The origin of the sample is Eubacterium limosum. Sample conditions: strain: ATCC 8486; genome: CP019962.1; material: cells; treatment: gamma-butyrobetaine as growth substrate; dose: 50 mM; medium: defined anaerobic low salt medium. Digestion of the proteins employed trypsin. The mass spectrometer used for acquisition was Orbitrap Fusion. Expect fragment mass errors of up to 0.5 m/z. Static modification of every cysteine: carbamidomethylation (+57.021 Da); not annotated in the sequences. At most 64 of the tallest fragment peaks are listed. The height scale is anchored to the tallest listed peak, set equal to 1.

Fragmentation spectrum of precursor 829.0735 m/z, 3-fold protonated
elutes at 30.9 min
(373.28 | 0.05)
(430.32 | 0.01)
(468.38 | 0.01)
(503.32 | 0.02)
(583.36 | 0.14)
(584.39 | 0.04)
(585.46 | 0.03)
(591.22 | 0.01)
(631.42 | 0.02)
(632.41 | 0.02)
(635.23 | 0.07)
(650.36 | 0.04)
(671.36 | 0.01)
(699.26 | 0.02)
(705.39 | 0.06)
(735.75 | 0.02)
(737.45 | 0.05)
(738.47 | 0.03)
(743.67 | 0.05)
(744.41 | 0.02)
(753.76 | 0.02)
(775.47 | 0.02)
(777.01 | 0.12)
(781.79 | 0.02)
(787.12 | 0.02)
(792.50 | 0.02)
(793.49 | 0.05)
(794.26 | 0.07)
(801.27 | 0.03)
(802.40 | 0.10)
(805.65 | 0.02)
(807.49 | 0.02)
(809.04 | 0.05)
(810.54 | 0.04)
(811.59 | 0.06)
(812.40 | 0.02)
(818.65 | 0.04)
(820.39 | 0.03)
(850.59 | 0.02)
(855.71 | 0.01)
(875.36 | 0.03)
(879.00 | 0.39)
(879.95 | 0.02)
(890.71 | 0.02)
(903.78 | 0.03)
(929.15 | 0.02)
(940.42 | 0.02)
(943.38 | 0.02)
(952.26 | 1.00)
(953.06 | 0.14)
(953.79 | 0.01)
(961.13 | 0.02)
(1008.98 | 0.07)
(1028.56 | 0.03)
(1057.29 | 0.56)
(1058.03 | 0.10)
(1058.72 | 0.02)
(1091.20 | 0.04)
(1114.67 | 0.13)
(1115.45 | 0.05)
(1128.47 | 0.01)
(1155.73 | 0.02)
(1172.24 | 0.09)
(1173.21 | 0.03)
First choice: AADDPIPGFMEGDAATRPQDVALK
Match confidence: confident, 99%
Elemental formula: C107H169N29O37S
Intensity explained: 49%
Bonds covered: 7 of 23
Annotated peaks:
b4 373.28
b6 583.36
b6 M+1 584.39
b8 737.45
b8 M+1 738.47
y17(2+) 903.78
y18(2+) 952.26
b20(2+) 1028.56
y20(2+) 1057.29
y21(2+) 1114.67
y22(2+) 1172.24